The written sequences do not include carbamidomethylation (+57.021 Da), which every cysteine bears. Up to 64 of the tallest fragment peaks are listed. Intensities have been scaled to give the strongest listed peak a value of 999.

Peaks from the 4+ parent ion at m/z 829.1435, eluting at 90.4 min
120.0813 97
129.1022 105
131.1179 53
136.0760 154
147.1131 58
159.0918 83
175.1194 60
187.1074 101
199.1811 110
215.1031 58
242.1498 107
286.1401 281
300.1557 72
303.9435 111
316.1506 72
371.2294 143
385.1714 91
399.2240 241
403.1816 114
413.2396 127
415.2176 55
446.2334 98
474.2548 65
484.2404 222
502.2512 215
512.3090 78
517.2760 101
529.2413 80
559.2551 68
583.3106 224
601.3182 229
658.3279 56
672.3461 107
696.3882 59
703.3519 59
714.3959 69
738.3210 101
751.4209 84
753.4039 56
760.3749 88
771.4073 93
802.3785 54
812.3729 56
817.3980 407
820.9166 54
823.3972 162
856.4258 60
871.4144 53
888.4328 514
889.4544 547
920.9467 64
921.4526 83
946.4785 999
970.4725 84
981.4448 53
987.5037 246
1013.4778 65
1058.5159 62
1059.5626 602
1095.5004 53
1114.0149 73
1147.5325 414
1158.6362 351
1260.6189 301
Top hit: unidentified
Neutral mass: 3312.545 Da

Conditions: Organism(s): Mus musculus. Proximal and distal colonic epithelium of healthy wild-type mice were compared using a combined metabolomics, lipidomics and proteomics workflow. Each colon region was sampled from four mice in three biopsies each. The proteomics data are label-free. Sample details: genotype: wild type; health: healthy. Digestion protease: trypsin. Instrument and fragmentation method: Q Exactive HF-X, HCD.